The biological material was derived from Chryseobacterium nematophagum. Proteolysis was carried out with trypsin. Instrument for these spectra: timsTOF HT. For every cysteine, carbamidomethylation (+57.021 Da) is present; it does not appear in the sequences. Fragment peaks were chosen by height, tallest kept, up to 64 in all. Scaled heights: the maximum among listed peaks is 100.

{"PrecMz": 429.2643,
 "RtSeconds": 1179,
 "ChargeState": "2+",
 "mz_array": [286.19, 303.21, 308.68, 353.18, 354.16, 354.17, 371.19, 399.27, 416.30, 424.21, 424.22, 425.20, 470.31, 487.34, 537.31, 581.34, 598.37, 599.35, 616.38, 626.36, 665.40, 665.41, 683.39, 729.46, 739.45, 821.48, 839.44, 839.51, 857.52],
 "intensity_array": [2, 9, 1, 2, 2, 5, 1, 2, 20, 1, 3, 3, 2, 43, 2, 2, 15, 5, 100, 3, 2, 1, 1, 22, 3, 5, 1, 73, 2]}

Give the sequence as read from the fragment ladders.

Precursor neutral mass is 856.514 Da (m/z 429.2643, charge state 2+).

In the y series, reading runs from the C-terminus and begins at water plus a proton (19.018):
y2 303.21: +284.19 = a gap that may be K + R (this step gives no order)
y3 416.30: +113.09 = L/I
y4 487.34: +71.04 = A
y5 616.38: +129.04 = E
y6 729.46: +113.08 = L/I
Taking the last y ion from MH+ leaves 128.06 = Q

That gives QLEAL[gap 284.19]; these steps do not settle the rest. L stands for leucine or isoleucine, which have the same mass.

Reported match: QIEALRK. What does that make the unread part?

- RK: calculated 284.196, observed 284.19
Total: 856.513 Da calculated, 856.514 Da from the precursor.

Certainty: very high, 99%
What each peak is: 286.19 [y2-NH3], 303.21 [y2], 353.18 [b3-H2O], 354.17 [b3-NH3], 371.19 [b3], 399.27 [y3-NH3], 416.30 [y3], 424.22 [b4-H2O], 425.20 [b4-NH3], 470.31 [y4-NH3], 487.34 [y4], 537.31 [b5-H2O], 598.37 [y5-H2O], 599.35 [y5-NH3], 616.38 [y5], 729.46 [y6], 857.52 [parent]